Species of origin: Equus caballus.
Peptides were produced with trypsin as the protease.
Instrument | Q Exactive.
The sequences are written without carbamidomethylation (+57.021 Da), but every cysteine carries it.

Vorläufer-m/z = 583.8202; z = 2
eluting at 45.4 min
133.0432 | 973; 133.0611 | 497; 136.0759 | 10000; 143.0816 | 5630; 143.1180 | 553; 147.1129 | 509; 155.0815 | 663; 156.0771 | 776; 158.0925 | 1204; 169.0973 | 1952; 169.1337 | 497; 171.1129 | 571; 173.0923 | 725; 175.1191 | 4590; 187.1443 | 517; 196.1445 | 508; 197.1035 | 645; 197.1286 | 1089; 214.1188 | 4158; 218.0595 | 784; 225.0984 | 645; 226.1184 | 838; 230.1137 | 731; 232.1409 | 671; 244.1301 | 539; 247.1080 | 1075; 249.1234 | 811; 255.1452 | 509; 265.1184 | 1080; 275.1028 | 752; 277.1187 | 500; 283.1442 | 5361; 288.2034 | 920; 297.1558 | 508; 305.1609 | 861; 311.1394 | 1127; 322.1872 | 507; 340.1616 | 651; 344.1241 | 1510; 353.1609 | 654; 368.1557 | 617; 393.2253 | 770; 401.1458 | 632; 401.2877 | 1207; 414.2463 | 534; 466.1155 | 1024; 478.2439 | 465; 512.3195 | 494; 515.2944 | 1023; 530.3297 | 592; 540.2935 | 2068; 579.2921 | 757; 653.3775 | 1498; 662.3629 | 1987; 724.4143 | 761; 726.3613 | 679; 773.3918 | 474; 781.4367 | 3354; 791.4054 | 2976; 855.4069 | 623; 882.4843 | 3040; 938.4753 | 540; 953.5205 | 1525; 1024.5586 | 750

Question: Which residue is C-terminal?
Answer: R, arginine.

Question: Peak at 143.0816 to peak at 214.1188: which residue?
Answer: The gap comes to 71.0372. The residue that fits is alanine (A), residue mass 71.0371.

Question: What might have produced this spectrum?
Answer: AAAATGAIFAFR
Confidence: 99%

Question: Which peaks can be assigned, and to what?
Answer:
175.1191	y1
322.1872	y2
393.2253	y3
540.2935	y4
653.3775	y5
724.4143	y6
781.4367	y7
882.4843	y8
953.5205	y9
1024.5586	y10
143.0816	b2
214.1188	b3
158.0925	y1-NH3
305.1609	y2-NH3
226.1184	AAT-H2O internal
230.1137	ATG internal
244.1301	AAT internal
Likely also present: YFEFTVM(+15.99)GR, 2+, precursor 583.27. Ions: y2 232.1409, b2 311.1394, y4 478.2439, y5 579.2921, y6 726.3613, y7 855.4069